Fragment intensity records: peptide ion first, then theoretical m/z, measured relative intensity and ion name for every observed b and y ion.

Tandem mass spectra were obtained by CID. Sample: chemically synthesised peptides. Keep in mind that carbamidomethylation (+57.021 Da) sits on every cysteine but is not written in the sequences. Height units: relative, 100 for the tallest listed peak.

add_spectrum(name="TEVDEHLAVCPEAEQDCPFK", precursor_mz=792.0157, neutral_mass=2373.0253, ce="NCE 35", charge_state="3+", mz_array=[231.098, 276.136, 294.181, 330.166, 391.234, 397.679, 445.193, 448.211, 462.200, 497.719, 497.746, 551.265, 574.235, 577.761, 610.766, 626.287, 666.292, 690.782, 690.809, 711.294, 726.327, 740.316, 775.834, 824.378, 832.376, 854.878, 895.416, 912.391, 923.393, 992.407, 994.430, 994.484, 1022.941, 1040.933, 1072.475, 1114.467, 1123.472, 1154.515, 1220.525, 1251.567, 1380.556, 1380.610, 1451.647, 1479.624, 1550.661, 1580.690, 1823.775], intensity_array=[1, 1, 1, 1, 12, 1, 1, 1, 1, 6, 6, 12, 1, 19, 54, 2, 12, 100, 100, 3, 19, 12, 4, 4, 1, 5, 17, 9, 20, 28, 73, 73, 4, 1, 29, 22, 3, 45, 37, 1, 4, 4, 1, 1, 1, 1, 1], label=["b2", "y4²⁺", "y2", "b3", "y3", "y6²⁺", "b4", "b8²⁺", "y7²⁺", "y8²⁺", "b9²⁺", "y4", "b5", "b10²⁺", "y10²⁺", "b11²⁺", "y5", "y11²⁺", "b12²⁺", "b6", "b13²⁺", "y12²⁺", "y13²⁺", "b7", "y14²⁺", "b15²⁺", "b8", "b16²⁺", "y7", "b17²⁺", "y8", "b9", "y17²⁺", "b18²⁺", "y18²⁺", "b19²⁺", "y9", "b10", "y10", "b11", "y11", "b12", "b13", "y12", "y13", "b14", "b16"])

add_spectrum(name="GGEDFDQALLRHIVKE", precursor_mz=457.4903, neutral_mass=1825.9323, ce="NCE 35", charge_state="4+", mz_array=[148.060, 188.116, 209.127, 244.093, 261.161, 276.155, 298.855, 313.187, 336.550, 359.120, 360.229, 375.224, 391.238, 402.915, 447.218, 447.780, 484.913, 488.308, 490.281, 504.322, 506.188, 517.935, 528.623, 539.840, 560.634, 571.637, 590.644, 603.870, 621.215, 625.367, 661.383, 670.323, 726.865, 734.917, 749.274, 776.399, 781.468, 792.431, 820.311, 840.447, 885.463, 933.395, 1007.636, 1046.479, 1321.759], intensity_array=[1, 1, 1, 5, 1, 1, 1, 1, 3, 4, 5, 2, 1, 14, 1, 6, 1, 2, 49, 16, 2, 1, 2, 10, 3, 100, 7, 6, 4, 1, 10, 1, 1, 2, 1, 1, 1, 1, 1, 1, 1, 1, 1, 1, 1], label=["y1", "y3²⁺", "y5³⁺", "b3", "y6³⁺", "y2", "y7³⁺", "y5²⁺", "y8³⁺", "b4", "y9³⁺", "y3", "y6²⁺", "y10³⁺", "b12³⁺", "y7²⁺", "b13³⁺", "y4", "y12³⁺", "y8²⁺", "b5", "b14³⁺", "y13³⁺", "y9²⁺", "b15³⁺", "y14³⁺", "y15³⁺", "y10²⁺", "b6", "y5", "y11²⁺", "b12²⁺", "b13²⁺", "y12²⁺", "b7", "b14²⁺", "y6", "y13²⁺", "b8", "b15²⁺", "y15²⁺", "b9", "y8", "b10", "y11"])

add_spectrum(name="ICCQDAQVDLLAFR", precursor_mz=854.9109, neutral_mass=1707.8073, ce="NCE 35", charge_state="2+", mz_array=[274.122, 322.187, 393.224, 417.248, 434.153, 481.277, 506.309, 516.795, 562.211, 574.309, 619.393, 638.338, 677.238, 718.354, 734.420, 748.275, 798.369, 833.488, 876.334, 961.547, 975.402, 1032.584, 1090.429, 1147.611, 1203.513, 1275.669, 1316.597, 1387.634, 1435.700, 1534.703], intensity_array=[11, 33, 67, 1, 13, 2, 59, 1, 12, 2, 39, 12, 38, 84, 100, 22, 61, 75, 18, 64, 46, 54, 23, 52, 26, 29, 53, 28, 51, 17], label=["b2", "y2", "y3", "y7²⁺", "b3", "y8²⁺", "y4", "y9²⁺", "b4", "y10²⁺", "y5", "y11²⁺", "b5", "y12²⁺", "y6", "b6", "y13²⁺", "y7", "b7", "y8", "b8", "y9", "b9", "y10", "b10", "y11", "b11", "b12", "y12", "b13"])

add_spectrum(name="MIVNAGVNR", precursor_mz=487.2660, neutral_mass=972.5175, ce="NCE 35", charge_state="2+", mz_array=[175.119, 223.130, 245.132, 289.162, 315.670, 344.200, 365.204, 388.230, 421.746, 445.252, 458.243, 516.289, 529.280, 586.302, 630.332, 685.370, 729.400, 799.413, 842.484], intensity_array=[1, 1, 40, 9, 1, 13, 12, 6, 2, 42, 7, 16, 16, 3, 45, 3, 100, 1, 5], label=["y1", "y4²⁺", "b2", "y2", "y6²⁺", "b3", "y7²⁺", "y3", "y8²⁺", "y4", "b4", "y5", "b5", "b6", "y6", "b7", "y7", "b8", "y8"])

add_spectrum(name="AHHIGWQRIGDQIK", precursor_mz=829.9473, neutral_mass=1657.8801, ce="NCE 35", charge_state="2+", mz_array=[260.197, 346.162, 388.255, 415.248, 415.706, 459.246, 503.282, 516.268, 550.299, 560.304, 600.828, 636.323, 657.370, 673.388, 700.353, 702.347, 725.899, 756.895, 794.429, 830.406, 957.548, 986.507, 1099.591, 1143.627, 1156.612, 1200.648, 1271.639, 1313.732, 1399.698, 1450.791, 1512.782], intensity_array=[1, 12, 13, 1, 1, 10, 2, 3, 3, 7, 2, 7, 6, 7, 30, 8, 100, 41, 13, 1, 8, 5, 7, 8, 4, 38, 44, 16, 2, 8, 1], label=["y2", "b3", "y3", "y7²⁺", "b7²⁺", "b4", "y4", "b5", "b9²⁺", "y5", "y10²⁺", "b11²⁺", "y11²⁺", "y6", "b12²⁺", "b6", "y12²⁺", "b13²⁺", "y13²⁺", "b7", "y8", "b8", "b9", "y9", "b10", "y10", "b11", "y11", "b12", "y12", "b13"])

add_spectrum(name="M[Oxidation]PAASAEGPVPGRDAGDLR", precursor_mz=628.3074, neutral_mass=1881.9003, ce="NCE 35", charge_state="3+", mz_array=[175.119, 202.119, 245.095, 266.148, 288.203, 316.133, 387.170, 403.230, 430.223, 460.251, 474.202, 478.749, 528.283, 531.289, 545.239, 576.810, 605.320, 619.303, 646.315, 669.842, 674.281, 676.817, 705.360, 712.335, 731.303, 740.846, 748.876, 784.395, 798.360, 802.417, 819.913, 828.356, 854.902, 859.438, 868.440, 927.424, 956.491, 1024.477, 1055.559, 1081.498, 1152.612, 1209.633, 1237.599, 1352.626], intensity_array=[1, 1, 9, 1, 83, 8, 9, 1, 2, 1, 4, 22, 3, 9, 5, 22, 77, 25, 3, 47, 11, 7, 38, 2, 6, 3, 100, 96, 76, 1, 80, 6, 3, 3, 41, 12, 1, 1, 1, 1, 1, 7, 1, 2], label=["y1", "y3²⁺", "b2", "y5²⁺", "y2", "b3", "b4", "y3", "y8²⁺", "y4", "b5", "y9²⁺", "y10²⁺", "y5", "b6", "y11²⁺", "y12²⁺", "b13²⁺", "y6", "y13²⁺", "b7", "b14²⁺", "y14²⁺", "b15²⁺", "b8", "b16²⁺", "y15²⁺", "y16²⁺", "b17²⁺", "y7", "y17²⁺", "b9", "b18²⁺", "y8", "y18²⁺", "b10", "y9", "b11", "y10", "b12", "y11", "y12", "b13", "b14"])

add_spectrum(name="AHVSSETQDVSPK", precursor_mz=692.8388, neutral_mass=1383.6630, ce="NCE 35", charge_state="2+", mz_array=[209.103, 244.166, 306.143, 308.172, 331.198, 337.179, 356.667, 387.703, 395.204, 430.266, 452.225, 478.209, 482.236, 539.257, 545.293, 588.791, 611.278, 619.786, 657.320, 673.352, 712.326, 774.399, 840.385, 903.442, 955.412, 990.474, 1054.480, 1077.506, 1141.512, 1176.574, 1238.565, 1313.633], intensity_array=[22, 7, 1, 33, 16, 1, 1, 1, 7, 15, 1, 1, 2, 1, 8, 1, 7, 1, 20, 5, 3, 15, 4, 13, 23, 24, 29, 100, 15, 81, 1, 1], label=["b2", "y2", "b6²⁺", "b3", "y3", "y6²⁺", "b7²⁺", "y7²⁺", "b4", "y4", "y8²⁺", "b9²⁺", "b5", "y10²⁺", "y5", "y11²⁺", "b6", "b12²⁺", "y12²⁺", "y6", "b7", "y7", "b8", "y8", "b9", "y9", "b10", "y10", "b11", "y11", "b12", "y12"])

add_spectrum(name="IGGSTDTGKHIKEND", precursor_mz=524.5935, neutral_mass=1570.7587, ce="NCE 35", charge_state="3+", mz_array=[171.113, 228.134, 248.088, 253.116, 315.166, 377.130, 378.188, 409.206, 416.214, 442.235, 470.746, 477.736, 505.225, 531.241, 534.278, 578.783, 618.309, 629.307, 632.289, 672.823, 701.334, 719.868, 729.845, 755.368, 817.405, 940.485, 954.464, 1067.548], intensity_array=[2, 1, 1, 1, 1, 1, 3, 1, 1, 1, 1, 2, 3, 1, 1, 2, 1, 4, 1, 4, 46, 1, 100, 1, 1, 1, 1, 1], label=["b2", "b3", "y2", "y4²⁺", "b4", "y3", "y6²⁺", "b9²⁺", "b5", "y7²⁺", "y8²⁺", "b10²⁺", "y4", "b6", "b11²⁺", "y10²⁺", "y5", "y11²⁺", "b7", "y12²⁺", "y13²⁺", "b14²⁺", "y14²⁺", "y6", "b9", "y8", "b10", "b11"])

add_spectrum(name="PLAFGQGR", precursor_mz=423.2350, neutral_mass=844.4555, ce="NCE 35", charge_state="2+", mz_array=[175.119, 209.114, 211.144, 232.140, 282.181, 318.167, 360.199, 374.709, 417.220, 429.250, 486.271, 564.289, 614.330, 635.326, 671.351, 748.410], intensity_array=[1, 1, 29, 2, 22, 1, 2, 2, 19, 2, 1, 34, 1, 100, 1, 11], label=["y1", "y4²⁺", "b2", "y2", "b3", "y6²⁺", "y3", "y7²⁺", "y4", "b4", "b5", "y5", "b6", "y6", "b7", "y7"])

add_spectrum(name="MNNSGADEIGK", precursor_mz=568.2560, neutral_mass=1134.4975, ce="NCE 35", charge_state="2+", mz_array=[204.134, 246.091, 281.148, 317.218, 345.177, 360.134, 446.261, 447.166, 502.736, 504.187, 561.288, 575.224, 632.325, 689.346, 690.251, 776.378, 819.294, 890.421, 932.378, 989.399, 1004.464], intensity_array=[21, 43, 1, 15, 1, 14, 24, 29, 20, 8, 25, 1, 15, 94, 29, 61, 4, 100, 11, 7, 27], label=["y2", "b2", "y5²⁺", "y3", "y7²⁺", "b3", "y4", "b4", "y10²⁺", "b5", "y5", "b6", "y6", "y7", "b7", "y8", "b8", "y9", "b9", "b10", "y10"])

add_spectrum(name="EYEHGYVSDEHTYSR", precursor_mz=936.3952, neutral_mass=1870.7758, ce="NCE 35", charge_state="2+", mz_array=[262.151, 293.113, 422.156, 425.214, 497.715, 526.262, 547.249, 559.215, 605.238, 616.236, 628.781, 657.291, 663.321, 673.768, 724.292, 725.821, 779.299, 790.342, 792.363, 805.823, 871.874, 878.368, 907.390, 965.400, 994.422, 1080.427, 1093.491, 1209.469, 1256.554, 1313.576, 1346.528, 1447.576, 1450.635, 1579.677, 1610.639, 1697.671], intensity_array=[1, 1, 1, 7, 1, 17, 1, 10, 1, 14, 1, 6, 32, 1, 1, 92, 32, 14, 76, 1, 29, 41, 24, 4, 87, 34, 81, 11, 41, 100, 8, 6, 10, 1, 3, 2], label=["y2", "b2", "b3", "y3", "y8²⁺", "y4", "y9²⁺", "b4", "b10²⁺", "b5", "y10²⁺", "y11²⁺", "y5", "b11²⁺", "b12²⁺", "y12²⁺", "b6", "y13²⁺", "y6", "b13²⁺", "y14²⁺", "b7", "y7", "b8", "y8", "b9", "y9", "b10", "y10", "y11", "b11", "b12", "y12", "y13", "b13", "b14"])